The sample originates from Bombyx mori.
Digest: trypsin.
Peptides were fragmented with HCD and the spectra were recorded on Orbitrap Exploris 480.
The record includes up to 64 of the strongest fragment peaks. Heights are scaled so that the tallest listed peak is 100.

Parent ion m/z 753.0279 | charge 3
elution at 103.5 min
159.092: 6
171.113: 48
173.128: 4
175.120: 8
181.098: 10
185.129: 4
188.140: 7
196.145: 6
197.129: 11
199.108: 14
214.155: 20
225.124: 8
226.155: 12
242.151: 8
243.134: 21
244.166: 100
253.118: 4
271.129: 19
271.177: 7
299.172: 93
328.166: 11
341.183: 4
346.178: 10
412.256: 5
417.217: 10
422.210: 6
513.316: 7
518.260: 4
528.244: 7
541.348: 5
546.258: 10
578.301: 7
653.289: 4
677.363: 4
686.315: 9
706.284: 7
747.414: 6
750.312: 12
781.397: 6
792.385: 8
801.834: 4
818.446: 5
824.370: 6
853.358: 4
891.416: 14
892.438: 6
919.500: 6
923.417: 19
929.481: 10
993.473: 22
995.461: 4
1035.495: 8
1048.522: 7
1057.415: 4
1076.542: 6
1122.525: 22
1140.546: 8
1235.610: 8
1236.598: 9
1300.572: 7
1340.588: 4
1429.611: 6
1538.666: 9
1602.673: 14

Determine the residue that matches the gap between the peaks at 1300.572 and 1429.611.
Taking the difference yields 129.039, in agreement with glutamate (E), residue mass 129.043.

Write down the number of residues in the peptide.
19 residues.

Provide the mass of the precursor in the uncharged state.
2256.062 Da, obtained as 3 × (m/z − 1.00728).

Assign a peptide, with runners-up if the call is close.
GLQIPTFAEC[Carbamidomethyl]FPDKFM[Oxidation]DPK, 99%

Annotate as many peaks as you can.
171.11: b2, 181.10: internal PT-H2O, 199.11: internal PT, 214.16: internal LQ-CO, 226.16: y2-H2O, 242.15: internal LQ, 244.17: y2, 271.18: a3, 299.17: b3, 328.17: internal PTF-H2O, 341.18: y3-H2O, 346.18: internal PTF, 412.26: b4, 417.22: internal PTFA, 546.26: internal PTFAE, 706.28: internal PTFAEC[Carbamidomethyl], 750.31: internal PDKFM[Oxidation]D, 781.40: y6, 824.37: y13++, 891.42: y15-CH4SO++, 923.42: y15++, 929.48: y8-CH4SO, 993.47: y8, 1076.54: y9-CH4SO, 1122.53: y9-H2O, 1140.55: y9, 1300.57: y10, 1429.61: y11